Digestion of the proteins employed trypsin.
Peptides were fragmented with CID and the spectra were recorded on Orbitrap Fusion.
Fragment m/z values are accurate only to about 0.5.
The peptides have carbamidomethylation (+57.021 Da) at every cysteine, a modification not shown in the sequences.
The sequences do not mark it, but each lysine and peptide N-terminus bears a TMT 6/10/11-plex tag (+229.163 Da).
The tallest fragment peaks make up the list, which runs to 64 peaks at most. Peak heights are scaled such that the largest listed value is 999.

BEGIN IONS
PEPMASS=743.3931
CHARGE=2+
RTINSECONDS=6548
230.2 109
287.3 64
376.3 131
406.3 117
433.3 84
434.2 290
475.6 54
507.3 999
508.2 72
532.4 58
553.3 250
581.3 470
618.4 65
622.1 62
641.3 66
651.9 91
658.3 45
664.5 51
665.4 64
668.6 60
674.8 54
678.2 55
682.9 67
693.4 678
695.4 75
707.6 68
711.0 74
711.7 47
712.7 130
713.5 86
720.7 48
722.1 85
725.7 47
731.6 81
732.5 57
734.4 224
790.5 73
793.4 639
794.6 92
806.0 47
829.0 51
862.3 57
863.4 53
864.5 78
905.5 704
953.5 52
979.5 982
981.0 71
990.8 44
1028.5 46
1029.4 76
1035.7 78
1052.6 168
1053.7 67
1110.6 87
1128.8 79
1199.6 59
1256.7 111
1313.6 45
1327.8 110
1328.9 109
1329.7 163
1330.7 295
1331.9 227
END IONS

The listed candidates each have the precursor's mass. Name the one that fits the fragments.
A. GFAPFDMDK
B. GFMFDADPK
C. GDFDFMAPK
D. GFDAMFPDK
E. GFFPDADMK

The answer is E. How many b and y ions does each candidate match? 8 for A, 7 for B, 5 for C, 6 for D and 15 for E.

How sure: 99%
What each peak is:
| m/z | ion |
|---|---|
| 287.3 | b1 |
| 376.3 | y1 |
| 406.3 | a2 |
| 434.2 | b2 |
| 507.3 | y2 |
| 508.2 | y2 iso1 |
| 553.3 | a3 |
| 581.3 | b3 |
| 693.4 | y4 |
| 734.4 | parent-H2O^2 |
| 790.5 | y5-H2O |
| 793.4 | b5 |
| 864.5 | b6 |
| 905.5 | y6 |
| 979.5 | b7 |
| 1052.6 | y7 |
| 1053.7 | y7 iso1 |
| 1110.6 | b8 |
| 1199.6 | y8 |